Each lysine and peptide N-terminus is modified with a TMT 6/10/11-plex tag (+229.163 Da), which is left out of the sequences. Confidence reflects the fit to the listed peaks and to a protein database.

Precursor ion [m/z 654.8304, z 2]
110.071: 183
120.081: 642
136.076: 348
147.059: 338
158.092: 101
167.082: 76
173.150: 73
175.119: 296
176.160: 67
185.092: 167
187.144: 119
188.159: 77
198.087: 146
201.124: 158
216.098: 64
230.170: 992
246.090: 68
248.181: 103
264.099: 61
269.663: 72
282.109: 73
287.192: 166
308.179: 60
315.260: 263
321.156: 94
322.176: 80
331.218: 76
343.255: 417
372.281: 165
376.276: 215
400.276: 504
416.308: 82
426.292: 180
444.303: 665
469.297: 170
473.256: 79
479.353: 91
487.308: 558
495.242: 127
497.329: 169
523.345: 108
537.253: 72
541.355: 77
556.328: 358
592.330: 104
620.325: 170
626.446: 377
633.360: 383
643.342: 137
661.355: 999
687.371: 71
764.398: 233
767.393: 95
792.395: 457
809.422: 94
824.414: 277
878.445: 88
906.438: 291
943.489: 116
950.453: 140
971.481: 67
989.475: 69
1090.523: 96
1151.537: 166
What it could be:
  EGGFFGFYR [near certain]
Modifications: only the fixed ones
Theoretical neutral mass: 1307.6502 Da
Matched intensity: 27%
Source protein: Solute carrier family 25 member 16 (SLC25A16, P16260)
Observed mass: 1307.646 Da
Stretches of unproven order: none
Peak identities:
y1	175.119
y8	950.453
b3	473.256
b4	620.325
b5	767.393
b6	824.414
b7	971.481
y1-NH3	158.092
y2-NH3	321.156
a1	331.218
a4	592.330
a7	943.489
immonium F	120.081
immonium Y	136.076
intact tag	230.170

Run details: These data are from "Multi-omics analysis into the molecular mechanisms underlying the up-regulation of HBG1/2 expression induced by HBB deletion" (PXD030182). Source organism: Homo sapiens. Sample conditions: strain: HUDEP2; material: cells; mixed conditions: wild type and HBB knockout. Proteolysis: trypsin. Setup: LTQ Orbitrap, HCD.